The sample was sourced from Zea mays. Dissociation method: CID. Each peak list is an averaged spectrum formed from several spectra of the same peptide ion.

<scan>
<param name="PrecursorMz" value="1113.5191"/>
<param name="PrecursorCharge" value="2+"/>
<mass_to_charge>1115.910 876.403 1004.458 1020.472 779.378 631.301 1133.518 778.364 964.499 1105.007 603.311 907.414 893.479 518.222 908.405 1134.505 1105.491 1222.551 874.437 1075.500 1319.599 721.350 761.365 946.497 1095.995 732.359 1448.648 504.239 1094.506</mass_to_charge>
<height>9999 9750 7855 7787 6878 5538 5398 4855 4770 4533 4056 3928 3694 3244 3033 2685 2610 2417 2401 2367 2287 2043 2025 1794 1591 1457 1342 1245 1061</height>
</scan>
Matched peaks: y6 (603.31); y7 (732.36); y9 (876.40); y10 (1004.46); y11 (1133.52); y13 (1319.60); y14 (1448.65); y19++ (1020.47); b5 (518.22); b6 (631.30); b7 (778.36); b8 (907.41); b11 (1222.55); b10-H2O (1075.50); parent-NH3++ (1105.01); internal PSFLFE (721.35); b8 M+1 (908.41); parent-NH3++ M+1 (1105.49); y11 M+1 (1134.51)
Rank 1: DAPSFLFESVEQGSEGTNVGR
Confidence: almost certain
Modified residues: none
Formula: C95H144N26O36
Theoretical neutral mass: 2225.0237 Da
Share of listed intensity explained: 69%
Order not fixed by the main ion series: D1-A2, P3-F5, S9-V10, G13-S14, G16-R21